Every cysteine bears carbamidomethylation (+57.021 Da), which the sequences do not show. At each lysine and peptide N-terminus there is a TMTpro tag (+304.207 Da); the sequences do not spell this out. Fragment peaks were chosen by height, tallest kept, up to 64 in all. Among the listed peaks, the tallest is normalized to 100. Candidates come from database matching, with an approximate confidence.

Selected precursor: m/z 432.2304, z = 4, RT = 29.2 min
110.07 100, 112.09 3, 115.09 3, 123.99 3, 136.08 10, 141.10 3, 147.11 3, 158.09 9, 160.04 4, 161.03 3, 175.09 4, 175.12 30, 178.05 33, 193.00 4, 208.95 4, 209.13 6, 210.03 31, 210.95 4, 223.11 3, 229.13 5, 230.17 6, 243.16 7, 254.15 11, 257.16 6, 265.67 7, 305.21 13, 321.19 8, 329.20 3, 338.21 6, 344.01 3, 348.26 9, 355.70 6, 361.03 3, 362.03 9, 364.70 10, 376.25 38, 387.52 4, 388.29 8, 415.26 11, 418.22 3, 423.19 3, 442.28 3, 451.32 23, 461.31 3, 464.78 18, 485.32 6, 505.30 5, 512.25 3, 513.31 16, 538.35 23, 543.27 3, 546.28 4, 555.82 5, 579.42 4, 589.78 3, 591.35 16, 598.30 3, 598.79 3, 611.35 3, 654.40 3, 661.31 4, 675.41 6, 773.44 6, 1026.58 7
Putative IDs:
* AHQSYCHSK, high, 99%
PTMs: only the fixed ones | Precursor mass error: +0.7 ppm | Backbone bonds with an ion: 8 of 8 | From protein: Ran-binding protein 9 (Ranbp9, P69566) | Observed mass: 1724.892 Da
Matched peaks: imm(H) (110.07) | imm(Y) (136.08) | b2(2+) (257.16) | tag ion (305.21) | b3(2+) (321.19) | y3-18(2+) (329.20) | y3(2+) (338.21) | a1 (348.26) | b4-18(2+) (355.70) | b4(2+) (364.70) | b1 (376.25) | y4(2+) (418.22) | y1 (451.32) | a2 (485.32) | b2 (513.31) | y2 (538.35) | y6(2+) (543.27) | y7-18(2+) (598.30) | y7-17(2+) (598.79) | y3 (675.41)

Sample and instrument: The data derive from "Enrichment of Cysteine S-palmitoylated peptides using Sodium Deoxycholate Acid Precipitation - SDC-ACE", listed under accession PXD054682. Species in the dataset: Acyrthosiphon pisum and Mus musculus. The study introduces SDC-ACE, an enrichment method for S-palmitoylated peptides based on their co-precipitation with sodium deoxycholate under acidic conditions. It is applied to mouse brain, to six mouse tissues compared by TMTpro labelling, and to brains of diabetic db/db mice versus wild type. Experimental condition: material: tissue membrane protein fraction (pooled TMT mix of six tissues); tmt channels: kidney, heart, brain, liver, brown adipose tissue, white adipose tissue (2 replicates each), tissue mixture; extract: SDC-ACE enriched de-palmitoylated peptides; method: TMTpro labelling, high pH RP fractionation, Orbitrap Exploris 480, HCD; fraction: high pH fraction 05. The protease used was trypsin. Frag. method: HCD.